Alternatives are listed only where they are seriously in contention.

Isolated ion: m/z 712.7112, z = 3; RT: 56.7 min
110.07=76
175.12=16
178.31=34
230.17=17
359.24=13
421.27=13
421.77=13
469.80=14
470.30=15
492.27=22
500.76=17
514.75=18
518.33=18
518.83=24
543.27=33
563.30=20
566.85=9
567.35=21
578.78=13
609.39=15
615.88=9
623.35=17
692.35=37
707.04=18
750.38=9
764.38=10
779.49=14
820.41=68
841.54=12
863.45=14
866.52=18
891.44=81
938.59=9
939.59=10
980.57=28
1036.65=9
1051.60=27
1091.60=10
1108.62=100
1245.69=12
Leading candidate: [TMT6plex]-FDAEQAHGANSGIHIALR (99%)
Modified residues: a TMT 6/10/11-plex tag on the N-terminus
Calculated monoisotopic mass: 2135.1075 Da
Precursor mass error: +2.0 ppm
Backbone bonds with an ion: 13 of 17
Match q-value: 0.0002
Measured neutral mass: 2135.112 Da
Peak identities: {"y1": 175.12, "y3": 359.24, "y5": 609.39, "y7": 779.49, "y8": 866.52, "y9": 980.57, "y10": 1051.60, "y11": 1108.62, "y12": 1245.69, "y12++": 623.35, "b2": 492.27, "b3": 563.30, "b4": 692.35, "b5": 820.41, "b6": 891.44, "b7++": 514.75, "b8++": 543.27, "b9++": 578.78, "b13++": 764.38, "y11-NH3": 1091.60, "a6": 863.45, "precursor-NH3+++": 707.04, "imm. H": 110.07, "tag ion": 230.17}

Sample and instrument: In terms of species, the sample is from Arabidopsis thaliana. The sample: strain: Col-4; material: seedlings; genotype: wild type; medium: half-strength Murashige and Skoog, 1% sucrose, agar; fraction: 5. The sample was digested using trypsin. The instrument was Orbitrap Fusion Lumos, and the fragmentation method was HCD.